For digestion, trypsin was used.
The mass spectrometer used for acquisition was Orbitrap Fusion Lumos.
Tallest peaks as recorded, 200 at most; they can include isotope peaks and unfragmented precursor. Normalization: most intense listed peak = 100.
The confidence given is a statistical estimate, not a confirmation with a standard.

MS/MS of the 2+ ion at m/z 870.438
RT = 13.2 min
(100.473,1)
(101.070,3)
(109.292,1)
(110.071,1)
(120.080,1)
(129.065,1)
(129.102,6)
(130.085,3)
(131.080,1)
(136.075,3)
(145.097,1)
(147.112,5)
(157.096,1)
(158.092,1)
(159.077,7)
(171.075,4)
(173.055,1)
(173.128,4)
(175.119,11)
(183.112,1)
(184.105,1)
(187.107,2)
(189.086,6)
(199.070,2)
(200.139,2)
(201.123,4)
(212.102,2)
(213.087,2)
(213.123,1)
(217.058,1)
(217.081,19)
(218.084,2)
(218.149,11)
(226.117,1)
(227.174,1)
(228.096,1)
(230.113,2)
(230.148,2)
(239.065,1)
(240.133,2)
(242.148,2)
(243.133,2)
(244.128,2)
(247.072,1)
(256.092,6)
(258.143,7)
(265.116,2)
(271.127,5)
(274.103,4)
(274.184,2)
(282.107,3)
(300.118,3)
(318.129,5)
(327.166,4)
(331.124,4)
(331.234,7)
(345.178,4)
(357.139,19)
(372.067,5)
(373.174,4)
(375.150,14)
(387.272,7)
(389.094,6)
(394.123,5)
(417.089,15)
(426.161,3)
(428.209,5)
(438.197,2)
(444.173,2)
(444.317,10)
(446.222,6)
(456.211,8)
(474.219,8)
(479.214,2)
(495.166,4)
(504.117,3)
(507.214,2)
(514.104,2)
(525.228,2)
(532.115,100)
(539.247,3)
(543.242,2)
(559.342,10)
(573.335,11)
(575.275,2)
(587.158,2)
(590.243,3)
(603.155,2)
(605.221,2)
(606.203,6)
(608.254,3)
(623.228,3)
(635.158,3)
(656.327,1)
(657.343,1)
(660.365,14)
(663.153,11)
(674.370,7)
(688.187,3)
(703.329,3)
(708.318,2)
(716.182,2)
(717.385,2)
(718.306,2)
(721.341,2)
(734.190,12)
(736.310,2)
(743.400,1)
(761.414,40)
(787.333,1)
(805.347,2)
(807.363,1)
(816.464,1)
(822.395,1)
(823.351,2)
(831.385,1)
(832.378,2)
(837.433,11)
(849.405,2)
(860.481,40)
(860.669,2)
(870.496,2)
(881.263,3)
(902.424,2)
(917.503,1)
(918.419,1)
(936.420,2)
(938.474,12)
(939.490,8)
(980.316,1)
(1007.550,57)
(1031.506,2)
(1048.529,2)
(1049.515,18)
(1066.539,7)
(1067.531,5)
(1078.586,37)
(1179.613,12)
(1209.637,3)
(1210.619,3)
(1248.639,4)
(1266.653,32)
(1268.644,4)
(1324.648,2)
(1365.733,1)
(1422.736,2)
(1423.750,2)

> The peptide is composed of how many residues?
It contains 16 residues.

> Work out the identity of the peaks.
{"147.112": "y1 +K", "218.149": "y2 +A", "331.234": "y3 +L", "444.317": "y4 +L", "559.342": "y5 +D", "674.370": "y6 +D", "837.433": "y7 +Y", "938.474": "y8 +T", "1066.539": "y9 +Q", "1179.613": "y10 +L", "1266.653": "y11 +S", "1365.733": "y12 +V", "1422.736": "y13 +G", "217.081": "b2 +TD", "318.129": "b3 +T", "375.150": "b4 +G", "474.219": "b5 +V", "129.102": "y1-H2O", "130.085": "y1-NH3", "200.139": "y2-H2O", "201.123": "y2-NH3", "657.343": "y6-NH3", "1048.529": "y9-H2O", "1049.515": "y9-NH3", "1248.639": "y11-H2O", "199.070": "b2-H2O", "300.118": "b3-H2O", "357.139": "b4-H2O", "456.211": "b5-H2O", "543.242": "b6-H2O", "656.327": "b7-H2O", "189.086": "a2", "446.222": "a5", "226.117": "internal-GVS-H2O", "240.133": "internal-TGV-H2O", "244.128": "internal-GVS", "256.092": "internal-DTG-H2O", "258.143": "internal-TGV", "274.103": "internal-DTG", "345.178": "internal-TGVS", "394.123": "internal-YDD", "101.070": "Imm-Q", "136.075": "Imm-Y", "218.084": "b2 13C", "1423.750": "y13 13C"}

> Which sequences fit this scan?
TDTGVSLQTYDDLLAK (confidence 0.99)

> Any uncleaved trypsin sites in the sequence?
There are none.

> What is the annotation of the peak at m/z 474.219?
The peak at m/z 474.219 is b5: the first 5 residues (TDTGV), charge 1+.

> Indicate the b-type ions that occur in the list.
b2, b3, b4 and b5.